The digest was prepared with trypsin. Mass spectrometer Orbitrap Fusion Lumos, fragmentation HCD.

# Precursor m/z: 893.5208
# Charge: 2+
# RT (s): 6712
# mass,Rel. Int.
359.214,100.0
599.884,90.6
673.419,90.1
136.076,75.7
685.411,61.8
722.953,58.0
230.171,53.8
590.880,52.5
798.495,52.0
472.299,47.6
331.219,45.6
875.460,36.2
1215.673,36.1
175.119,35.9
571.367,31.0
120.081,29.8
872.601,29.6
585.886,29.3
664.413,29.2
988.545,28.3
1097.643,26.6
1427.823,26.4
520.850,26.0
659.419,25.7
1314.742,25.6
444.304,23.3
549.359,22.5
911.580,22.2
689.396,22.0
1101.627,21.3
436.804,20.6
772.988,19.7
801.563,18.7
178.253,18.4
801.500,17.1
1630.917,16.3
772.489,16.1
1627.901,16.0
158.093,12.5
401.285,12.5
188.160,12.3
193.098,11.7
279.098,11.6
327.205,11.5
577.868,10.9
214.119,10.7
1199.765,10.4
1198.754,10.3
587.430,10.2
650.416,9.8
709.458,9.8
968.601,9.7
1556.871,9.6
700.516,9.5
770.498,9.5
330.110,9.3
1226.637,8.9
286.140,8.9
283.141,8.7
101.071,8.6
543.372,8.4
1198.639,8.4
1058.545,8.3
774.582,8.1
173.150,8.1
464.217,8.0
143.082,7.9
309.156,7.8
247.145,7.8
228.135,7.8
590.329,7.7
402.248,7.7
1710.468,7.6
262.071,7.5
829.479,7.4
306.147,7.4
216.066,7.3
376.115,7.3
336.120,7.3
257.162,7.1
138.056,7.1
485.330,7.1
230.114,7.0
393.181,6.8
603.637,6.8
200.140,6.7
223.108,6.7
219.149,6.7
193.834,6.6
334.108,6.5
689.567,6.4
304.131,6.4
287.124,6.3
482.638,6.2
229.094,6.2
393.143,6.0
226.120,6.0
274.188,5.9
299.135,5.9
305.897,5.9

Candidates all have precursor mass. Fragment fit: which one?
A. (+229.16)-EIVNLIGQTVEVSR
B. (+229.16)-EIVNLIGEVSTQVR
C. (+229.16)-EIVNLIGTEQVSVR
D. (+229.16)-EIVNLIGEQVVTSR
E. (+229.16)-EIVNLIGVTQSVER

B = (+229.16)-EIVNLIGEVSTQVR. For the b and y ions, the match counts are 14 for A, 19 for B, 15 for C, 16 for D and 14 for E.

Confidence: very strong, 99%
Assigned peaks: 101.071 is Q immonium; 158.093 is y1-NH3; 175.119 is y1; 230.171 is tag ion; 257.162 is y2-NH3; 274.188 is y2; 286.140 is int GEV; 327.205 is int IVN; 331.219 is a1; 359.214 is b1; 402.248 is y3; 444.304 is a2; 472.299 is b2; 543.372 is a3; 571.367 is b3; 590.329 is y5; 685.411 is b4; 689.396 is y6; 770.498 is a5; 798.495 is b5; 875.460 is y8; 911.580 is b6; 968.601 is b7; 988.545 is y9; 1097.643 is b8; 1101.627 is y10; 1198.639 is y11-NH3; 1215.673 is y11; 1314.742 is y12; 1427.823 is y13